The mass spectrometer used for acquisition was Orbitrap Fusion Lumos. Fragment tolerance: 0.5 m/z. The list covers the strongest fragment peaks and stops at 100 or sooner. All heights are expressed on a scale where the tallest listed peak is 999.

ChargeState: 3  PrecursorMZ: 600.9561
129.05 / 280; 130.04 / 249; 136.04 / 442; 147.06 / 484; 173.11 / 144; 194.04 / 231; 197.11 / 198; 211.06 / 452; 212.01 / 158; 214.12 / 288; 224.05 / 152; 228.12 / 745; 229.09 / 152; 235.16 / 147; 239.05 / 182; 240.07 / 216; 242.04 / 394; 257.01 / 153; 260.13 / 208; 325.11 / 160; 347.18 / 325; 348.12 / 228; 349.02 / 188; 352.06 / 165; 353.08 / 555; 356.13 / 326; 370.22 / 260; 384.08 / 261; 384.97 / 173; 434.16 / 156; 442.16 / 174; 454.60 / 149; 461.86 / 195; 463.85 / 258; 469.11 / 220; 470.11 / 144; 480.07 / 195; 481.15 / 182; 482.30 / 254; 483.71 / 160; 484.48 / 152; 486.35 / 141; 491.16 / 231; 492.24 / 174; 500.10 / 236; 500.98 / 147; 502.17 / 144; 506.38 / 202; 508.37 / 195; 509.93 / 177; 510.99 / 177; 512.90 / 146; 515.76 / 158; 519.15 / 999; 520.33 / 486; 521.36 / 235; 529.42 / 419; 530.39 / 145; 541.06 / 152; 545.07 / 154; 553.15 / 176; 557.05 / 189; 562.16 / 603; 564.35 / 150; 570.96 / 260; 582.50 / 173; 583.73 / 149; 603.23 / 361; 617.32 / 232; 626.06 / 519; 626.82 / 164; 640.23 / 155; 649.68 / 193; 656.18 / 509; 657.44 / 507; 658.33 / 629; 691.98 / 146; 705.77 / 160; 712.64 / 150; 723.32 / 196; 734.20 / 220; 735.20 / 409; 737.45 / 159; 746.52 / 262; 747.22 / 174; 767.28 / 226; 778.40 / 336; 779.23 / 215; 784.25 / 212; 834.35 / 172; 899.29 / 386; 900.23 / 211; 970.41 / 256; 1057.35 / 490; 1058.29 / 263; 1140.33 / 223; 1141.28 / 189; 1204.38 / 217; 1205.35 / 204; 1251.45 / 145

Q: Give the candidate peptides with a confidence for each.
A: VQQLQM(+15.99)SADQHGDSLK (0.99)

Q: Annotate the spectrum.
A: 147.06: y1, 260.13: y2, 347.18: y3, 519.15: y5, 656.18: y6, 784.25: y7, 899.29: y8, 970.41: y9, 1057.35: y10, 529.42: y10^2, 353.08: y10^3, 1204.38: y11, 603.23: y11^2, 723.32: y13^2, 228.12: b2, 356.13: b3, 469.11: b4, 129.05: y1-H2O, 242.04: y2-H2O, 767.28: y7-NH3, 211.06: b2-NH3, 564.35: b10-H2O^2, 900.23: y8+i, 1058.29: y10+i, 1205.35: y11+i

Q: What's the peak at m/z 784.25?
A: Peak at m/z 784.25, assigned y7: the last 7 residues (QHGDSLK), charge 1+.

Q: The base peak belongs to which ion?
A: At m/z 519.15: y5, corresponding to the last 5 residues (GDSLK), charge 1+.